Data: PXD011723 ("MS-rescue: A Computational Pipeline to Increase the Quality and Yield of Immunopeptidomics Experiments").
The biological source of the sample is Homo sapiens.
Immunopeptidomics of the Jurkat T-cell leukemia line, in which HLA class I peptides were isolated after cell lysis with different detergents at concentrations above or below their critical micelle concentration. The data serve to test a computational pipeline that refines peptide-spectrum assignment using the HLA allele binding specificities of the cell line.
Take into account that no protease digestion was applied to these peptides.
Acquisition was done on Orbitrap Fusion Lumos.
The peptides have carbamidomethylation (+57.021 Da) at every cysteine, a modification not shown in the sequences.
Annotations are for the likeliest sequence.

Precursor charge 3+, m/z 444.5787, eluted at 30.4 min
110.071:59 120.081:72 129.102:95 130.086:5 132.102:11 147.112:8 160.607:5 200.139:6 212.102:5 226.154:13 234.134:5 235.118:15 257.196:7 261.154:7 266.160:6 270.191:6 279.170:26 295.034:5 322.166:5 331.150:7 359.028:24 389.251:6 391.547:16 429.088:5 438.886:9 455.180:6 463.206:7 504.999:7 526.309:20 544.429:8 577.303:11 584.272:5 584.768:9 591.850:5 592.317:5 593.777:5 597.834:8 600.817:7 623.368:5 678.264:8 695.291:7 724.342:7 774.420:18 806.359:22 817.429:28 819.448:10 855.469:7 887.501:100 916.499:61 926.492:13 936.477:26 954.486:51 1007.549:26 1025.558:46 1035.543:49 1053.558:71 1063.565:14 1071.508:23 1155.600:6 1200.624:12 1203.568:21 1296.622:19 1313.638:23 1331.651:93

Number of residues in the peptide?
Peptide length = 11 residues.

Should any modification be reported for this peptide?
No modifications to list.

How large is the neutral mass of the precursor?
The m/z less the proton mass (1.00728), all multiplied by 3, is 1330.714 Da.

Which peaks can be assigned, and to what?
120.08 = immonium F, 1053.56 = b(9), 110.07 = immonium H, 954.49 = b(8), 1035.54 = b(9)-H2O, 1025.56 = a(9), 817.43 = b(7), 936.48 = b(8)-H2O, 279.17 = y(2), 235.12 = b(2), 926.49 = a(8), 1200.62 = b(10), 132.10 = y(1), 597.83 = y(10)(2+), 600.82 = b(10)(2+), 331.15 = b(3)-H2O, 855.47 = y(7)

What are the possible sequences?
HPNKPKDHVFL, probability 0.99

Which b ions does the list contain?
b2, b7, b8, b9 and b10.